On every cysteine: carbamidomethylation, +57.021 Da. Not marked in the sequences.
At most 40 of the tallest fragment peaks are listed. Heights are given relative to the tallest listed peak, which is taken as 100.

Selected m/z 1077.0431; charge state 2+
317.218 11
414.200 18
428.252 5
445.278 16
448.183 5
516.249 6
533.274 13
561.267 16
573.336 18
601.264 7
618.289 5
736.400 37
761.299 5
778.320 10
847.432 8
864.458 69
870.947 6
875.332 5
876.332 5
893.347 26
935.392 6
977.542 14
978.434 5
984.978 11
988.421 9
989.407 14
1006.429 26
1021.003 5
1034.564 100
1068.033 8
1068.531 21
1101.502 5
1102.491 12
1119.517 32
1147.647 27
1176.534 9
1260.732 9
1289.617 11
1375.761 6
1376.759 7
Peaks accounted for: 317.218 = y3 +GLK, 445.278 = y4 +Q, 573.336 = y5 +Q, 736.400 = y6 +Y, 864.458 = y7 +Q, 977.542 = y8 +I, 1034.564 = y9 +G, 1147.647 = y10 +I, 1260.732 = y11 +L, 1375.761 = y12 +D, 984.978 = y17++, 414.200 = b4, 561.267 = b5 +F, 618.289 = b6 +G, 778.320 = b7 +C, 893.347 = b8 +D, 1006.429 = b9 +L, 1119.517 = b10 +I, 1176.534 = b11 +G, 1289.617 = b12 +I, 428.252 = y4-NH3, 847.432 = y7-NH3, 601.264 = b6-NH3, 761.299 = b7-NH3, 875.332 = b8-H2O, 988.421 = b9-H2O, 989.407 = b9-NH3, 1101.502 = b10-H2O, 1102.491 = b10-NH3, 533.274 = a5, 978.434 = a9, 1068.033 = precursor-H2O++, 1068.531 = precursor-NH3++, 448.183 = int. ANDF, 876.332 = b8-H2O isotope, 1376.759 = y12 isotope
Call: LANDFGCDLIGIQYQQGLK [uncertain, 50%]; else IANDFGCDLIGIQYQQGLK [uncertain, 50%]
Leucine and isoleucine cannot be told apart here.
Precursor neutral mass: 2152.072 Da

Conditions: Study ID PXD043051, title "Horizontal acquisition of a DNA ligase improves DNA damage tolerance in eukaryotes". Organism: Adineta vaga. Enzyme: trypsin. Mass spectrometer used: timsTOF Pro.